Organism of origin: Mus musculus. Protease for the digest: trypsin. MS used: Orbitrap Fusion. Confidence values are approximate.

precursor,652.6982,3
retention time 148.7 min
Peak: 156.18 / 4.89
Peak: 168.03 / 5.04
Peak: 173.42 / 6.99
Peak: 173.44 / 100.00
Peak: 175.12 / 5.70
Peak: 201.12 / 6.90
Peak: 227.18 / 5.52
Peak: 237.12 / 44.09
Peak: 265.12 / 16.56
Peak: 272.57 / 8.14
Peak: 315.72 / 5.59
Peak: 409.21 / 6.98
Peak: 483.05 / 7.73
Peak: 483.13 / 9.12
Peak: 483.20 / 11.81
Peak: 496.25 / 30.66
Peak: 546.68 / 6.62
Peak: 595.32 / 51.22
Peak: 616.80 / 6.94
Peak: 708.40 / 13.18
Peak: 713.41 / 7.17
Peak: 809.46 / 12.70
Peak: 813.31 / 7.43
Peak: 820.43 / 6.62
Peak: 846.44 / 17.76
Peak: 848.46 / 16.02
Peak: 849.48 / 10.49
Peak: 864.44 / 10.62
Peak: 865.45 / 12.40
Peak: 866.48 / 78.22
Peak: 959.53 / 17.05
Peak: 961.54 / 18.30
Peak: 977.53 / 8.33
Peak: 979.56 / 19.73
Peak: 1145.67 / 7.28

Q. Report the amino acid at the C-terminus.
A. Arginine [R].

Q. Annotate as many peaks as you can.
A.
* 175.12 = y1 +R
* 409.21 = y3 +AY
* 496.25 = y4 +S
* 595.32 = y5 +V
* 708.40 = y6 +I
* 809.46 = y7 +T
* 866.48 = y8 +G
* 979.56 = y9 +L
* 265.12 = b2 +TY
* 864.44 = b9
* 977.53 = b10 +L
* 848.46 = y8-H2O
* 961.54 = y9-H2O
* 1145.67 = y11-H2O
* 846.44 = b9-H2O
* 959.53 = b10-H2O
* 237.12 = a2
* 201.12 = internal-LS
* 227.18 = internal-LL

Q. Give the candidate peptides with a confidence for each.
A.
1. TYTGLSGLALLGTIVSAYR (99%)

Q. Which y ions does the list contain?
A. y1, y3, y4, y5, y6, y7, y8 and y9.

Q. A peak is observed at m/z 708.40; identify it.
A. m/z 708.40 is due to y6, that is, the last 6 residues (IVSAYR), charge 1+.